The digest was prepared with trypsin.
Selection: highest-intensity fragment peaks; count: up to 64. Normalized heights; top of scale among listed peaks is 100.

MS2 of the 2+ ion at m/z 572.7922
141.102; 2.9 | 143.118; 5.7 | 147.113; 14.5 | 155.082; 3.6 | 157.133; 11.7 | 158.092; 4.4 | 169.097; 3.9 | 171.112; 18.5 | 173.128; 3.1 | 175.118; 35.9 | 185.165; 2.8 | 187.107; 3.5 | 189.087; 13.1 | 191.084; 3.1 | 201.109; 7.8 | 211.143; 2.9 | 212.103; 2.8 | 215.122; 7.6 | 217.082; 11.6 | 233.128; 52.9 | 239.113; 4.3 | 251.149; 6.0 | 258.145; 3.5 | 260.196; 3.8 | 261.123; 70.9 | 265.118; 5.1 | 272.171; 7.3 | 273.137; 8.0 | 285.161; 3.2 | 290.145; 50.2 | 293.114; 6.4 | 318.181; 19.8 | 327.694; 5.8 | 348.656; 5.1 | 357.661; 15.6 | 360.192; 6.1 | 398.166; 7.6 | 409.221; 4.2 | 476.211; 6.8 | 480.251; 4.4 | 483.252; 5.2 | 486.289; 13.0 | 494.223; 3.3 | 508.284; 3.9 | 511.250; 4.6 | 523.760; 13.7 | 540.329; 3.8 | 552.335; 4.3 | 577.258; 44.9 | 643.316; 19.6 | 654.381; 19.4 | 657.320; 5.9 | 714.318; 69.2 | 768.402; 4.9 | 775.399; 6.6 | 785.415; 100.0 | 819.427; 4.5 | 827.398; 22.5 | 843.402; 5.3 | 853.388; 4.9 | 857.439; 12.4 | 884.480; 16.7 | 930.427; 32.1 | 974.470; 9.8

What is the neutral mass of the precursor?
Neutral mass = 2 × (m/z − 1.00728) = 1143.570 Da.

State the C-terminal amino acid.
The residue is arginine (R).

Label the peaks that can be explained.
175.118 is y1; 290.145 is y2; 476.211 is y4; 577.258 is y5; 714.318 is y6; 357.661 is y6(2+); 827.398 is y7; 974.470 is y8; 171.112 is b2; 318.181 is b3; 158.092 is y1-NH3; 348.656 is y6-H2O(2+); 143.118 is a2

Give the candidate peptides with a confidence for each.
VAFLHTADDR [99%]